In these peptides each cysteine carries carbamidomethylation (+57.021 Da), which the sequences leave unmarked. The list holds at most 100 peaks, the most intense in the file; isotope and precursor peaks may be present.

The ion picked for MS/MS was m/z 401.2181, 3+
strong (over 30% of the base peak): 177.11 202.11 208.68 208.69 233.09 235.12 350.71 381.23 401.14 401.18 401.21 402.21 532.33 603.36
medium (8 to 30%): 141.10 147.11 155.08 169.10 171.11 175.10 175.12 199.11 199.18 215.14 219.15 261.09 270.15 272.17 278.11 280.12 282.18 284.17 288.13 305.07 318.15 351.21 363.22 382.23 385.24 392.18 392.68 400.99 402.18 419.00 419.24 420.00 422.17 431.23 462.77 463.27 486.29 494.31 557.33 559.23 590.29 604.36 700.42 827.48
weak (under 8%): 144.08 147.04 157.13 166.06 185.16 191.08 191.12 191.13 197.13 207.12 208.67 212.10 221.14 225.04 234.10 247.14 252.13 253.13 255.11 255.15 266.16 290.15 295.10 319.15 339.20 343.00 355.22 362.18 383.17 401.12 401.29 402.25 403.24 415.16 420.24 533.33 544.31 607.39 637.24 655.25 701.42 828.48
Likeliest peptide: YNPGYLLPHK - 0.90
Modified residues: none
Formula: C58H84N14O14
Theoretical neutral mass: 1200.6291 Da
Matched intensity: 17%
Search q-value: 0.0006
Protein: Plasma alpha-L-fucosidase (Fuca2, Q99KR8)
Residues: 275-284
Ions assigned: 147.11 (y1), 191.12 (y3++), 261.09 (b2-NH3), 266.16 (y2-H2O), 278.11 (b2), 284.17 (y2), 363.22 (y3-H2O), 381.23 (y3), 382.23 (y3 M+1), 401.21 (parent+++), 415.16 (b4-NH3), 462.77 (y8++), 463.27 (y8++ M+1), 494.31 (y4), 607.39 (y5), 827.48 (y7), 828.48 (y7 M+1)

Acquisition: The sample originates from Mus musculus. The sample: material: cerebrospinal fluid. For digestion, trypsin was used. Instrument: Q Exactive HF (fragmentation by HCD).